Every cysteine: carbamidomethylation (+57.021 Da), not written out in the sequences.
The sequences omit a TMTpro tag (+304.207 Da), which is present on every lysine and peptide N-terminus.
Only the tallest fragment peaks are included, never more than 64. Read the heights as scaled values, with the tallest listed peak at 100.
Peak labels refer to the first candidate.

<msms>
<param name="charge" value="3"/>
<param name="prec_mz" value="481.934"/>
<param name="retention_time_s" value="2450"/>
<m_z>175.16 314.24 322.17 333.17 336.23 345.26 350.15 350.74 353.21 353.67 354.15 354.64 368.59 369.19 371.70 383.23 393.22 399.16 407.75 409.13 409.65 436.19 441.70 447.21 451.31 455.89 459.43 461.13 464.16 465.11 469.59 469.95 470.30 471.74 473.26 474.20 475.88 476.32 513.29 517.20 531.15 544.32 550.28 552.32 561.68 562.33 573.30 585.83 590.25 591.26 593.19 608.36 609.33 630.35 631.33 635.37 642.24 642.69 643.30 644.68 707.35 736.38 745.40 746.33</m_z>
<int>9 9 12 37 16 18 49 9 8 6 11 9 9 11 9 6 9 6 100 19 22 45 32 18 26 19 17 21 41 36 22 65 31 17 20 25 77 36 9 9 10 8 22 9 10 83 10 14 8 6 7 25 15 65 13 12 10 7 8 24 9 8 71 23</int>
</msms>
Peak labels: 175.16 (y1); 345.26 (y3); 350.15 (b4²⁺); 407.75 (b5²⁺); 436.19 (b6²⁺); 441.70 (y8²⁺); 473.26 (b2-H2O); 474.20 (y4); 475.88 (prec-H2O³⁺); 544.32 (b3-H2O); 550.28 (b8²⁺); 562.33 (b3); 573.30 (y5); 585.83 (b9²⁺); 630.35 (y6); 631.33 (y6+i); 635.37 (b10²⁺); 745.40 (y7); 746.33 (y7+i)
Best candidate: VSAHDGVEAVR - very strong, 99%
Mods: only the fixed ones
Calculated monoisotopic mass: 1442.7802 Da
Share of listed intensity explained: 49%
Protein: Myo-inositol 2-dehydrogenase (KY5_7290, A0A291QL72)
Position in protein: 306-316
Order not shown by the fragments: V1-A3

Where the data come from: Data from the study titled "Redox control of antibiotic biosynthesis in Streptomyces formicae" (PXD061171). The sample was obtained from Streptomyces formicae. Sample details: material: whole-cell biomass; medium: SFM agar; time: 5 days growth. Enzyme used for proteolysis: trypsin. Data were collected with CID fragmentation on Orbitrap Eclipse. MS2 resolution: low (0.5 m/z tolerance).